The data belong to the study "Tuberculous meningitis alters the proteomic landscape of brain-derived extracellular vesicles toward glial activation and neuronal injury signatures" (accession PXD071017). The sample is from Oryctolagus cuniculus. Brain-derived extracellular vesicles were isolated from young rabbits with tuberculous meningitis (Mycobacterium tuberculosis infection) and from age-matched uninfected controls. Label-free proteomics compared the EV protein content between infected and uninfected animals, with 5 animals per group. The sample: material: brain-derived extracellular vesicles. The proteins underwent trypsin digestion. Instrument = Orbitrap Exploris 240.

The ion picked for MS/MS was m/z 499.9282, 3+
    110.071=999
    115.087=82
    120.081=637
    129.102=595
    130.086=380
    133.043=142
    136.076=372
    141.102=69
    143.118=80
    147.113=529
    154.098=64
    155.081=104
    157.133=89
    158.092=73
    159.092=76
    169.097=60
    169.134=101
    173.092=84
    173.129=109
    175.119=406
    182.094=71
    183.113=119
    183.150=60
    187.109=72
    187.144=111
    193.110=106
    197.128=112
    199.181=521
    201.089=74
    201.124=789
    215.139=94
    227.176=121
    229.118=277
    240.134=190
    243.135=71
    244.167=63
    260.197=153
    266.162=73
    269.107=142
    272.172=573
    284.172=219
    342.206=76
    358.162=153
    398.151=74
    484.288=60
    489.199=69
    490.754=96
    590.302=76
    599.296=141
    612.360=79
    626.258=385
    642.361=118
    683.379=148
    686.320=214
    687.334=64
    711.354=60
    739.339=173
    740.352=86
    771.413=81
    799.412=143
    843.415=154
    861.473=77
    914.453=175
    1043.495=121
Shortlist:
1) IIDIEAC(+57.02)AQTVHK (almost certain)
Formula: C64H108N18O21S; Backbone bonds with an ion: 9 of 12; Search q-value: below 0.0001; Source protein: Cystathionine gamma-lyase (CTH, G1ST90); Location: 166-178; Precursor neutral mass: 1496.763 Da
Annotation:
110.071 imm. H
129.102 y1-18
130.086 y1-17
133.043 imm. C(cam)
147.113 y1
199.181 a2
227.176 b2
266.162 y2-18
284.172 y2
342.206 b3
358.162 internal DIE
484.288 y4
683.379 y6
843.415 y7
914.453 y8
1043.495 y9